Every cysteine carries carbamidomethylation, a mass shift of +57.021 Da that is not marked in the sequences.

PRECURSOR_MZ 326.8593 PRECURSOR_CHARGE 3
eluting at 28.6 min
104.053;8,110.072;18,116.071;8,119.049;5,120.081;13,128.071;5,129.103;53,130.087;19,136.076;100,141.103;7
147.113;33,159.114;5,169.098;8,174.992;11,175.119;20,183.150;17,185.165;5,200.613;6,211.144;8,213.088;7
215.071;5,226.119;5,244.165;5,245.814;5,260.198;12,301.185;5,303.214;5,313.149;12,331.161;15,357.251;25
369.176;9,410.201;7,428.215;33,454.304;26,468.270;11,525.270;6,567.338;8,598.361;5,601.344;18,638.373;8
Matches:
* SKDPPPPLK (prob. 99%)
Mods: none | Calculated monoisotopic mass: 977.5546 Da | Backbone bonds with an ion: 6 of 8 | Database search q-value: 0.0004 | Organism: Bombyx mori | Observed mass: 977.556 Da | Stretches of unproven order: S1-D3
Marked peaks: 129.103 (y1-H2O) | 130.087 (y1-NH3) | 147.113 (y1) | 260.198 (y2) | 313.149 (b3-H2O) | 331.161 (b3) | 357.251 (y3) | 410.201 (b4-H2O) | 428.215 (b4) | 454.304 (y4) | 525.270 (b5)

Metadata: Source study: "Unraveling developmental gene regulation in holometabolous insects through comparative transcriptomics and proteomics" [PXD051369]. The sample was obtained from Bombyx mori. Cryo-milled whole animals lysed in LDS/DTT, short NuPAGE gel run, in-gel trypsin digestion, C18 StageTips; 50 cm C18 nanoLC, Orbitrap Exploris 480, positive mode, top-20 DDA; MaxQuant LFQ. Recorded for this sample: material: whole animal; time: pupa, day 3 post-pupation; stage: pupa. Peptides were produced with trypsin as the protease. MS2 spectra: HCD, acquired on Orbitrap Exploris 480.